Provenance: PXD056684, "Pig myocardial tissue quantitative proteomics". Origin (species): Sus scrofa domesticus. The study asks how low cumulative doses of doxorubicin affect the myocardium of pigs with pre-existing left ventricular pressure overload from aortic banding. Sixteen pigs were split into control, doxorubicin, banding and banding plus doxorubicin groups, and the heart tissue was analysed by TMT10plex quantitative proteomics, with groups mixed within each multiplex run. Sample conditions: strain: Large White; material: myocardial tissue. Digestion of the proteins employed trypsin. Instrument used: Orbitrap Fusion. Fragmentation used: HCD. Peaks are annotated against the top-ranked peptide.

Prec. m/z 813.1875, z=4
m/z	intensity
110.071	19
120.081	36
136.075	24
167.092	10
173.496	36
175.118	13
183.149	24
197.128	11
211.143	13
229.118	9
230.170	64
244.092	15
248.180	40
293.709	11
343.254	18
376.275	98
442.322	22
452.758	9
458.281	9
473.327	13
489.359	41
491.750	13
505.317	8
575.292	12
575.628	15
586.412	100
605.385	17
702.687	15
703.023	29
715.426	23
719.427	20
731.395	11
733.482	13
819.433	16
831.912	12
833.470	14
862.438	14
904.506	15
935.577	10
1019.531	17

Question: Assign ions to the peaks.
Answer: 376.275 y1+ +K[+229.1629]; 489.359 y2+ +L; 586.412 y3+ +P; 293.709 y3++; 733.482 y4+ +F; 935.577 y6+ +TT; 343.254 b1+ +[+229.1629]-I; 442.322 b2+ +V; 605.385 b3+ +Y; 719.427 b4+ +N; 833.470 b5+ +N; 904.506 b6+ +A; 1019.531 b7+ +D; 183.149 internal-PI-CO; 211.143 internal-PI; 229.118 internal-EV; 244.092 internal-NE; 120.081 imm F; 136.075 imm Y; 230.170 tag ion

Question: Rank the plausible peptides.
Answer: {"[+229.1629]-IVYNNADGTEINEVEVDPITTFPLK[+229.1629]": "99%"}

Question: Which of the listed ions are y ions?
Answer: y1, y2, y3, y4 and y6.

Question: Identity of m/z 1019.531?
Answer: The signal at m/z 1019.531 corresponds to b7+, namely the first 7 residues (IVYNNAD), charge 1+.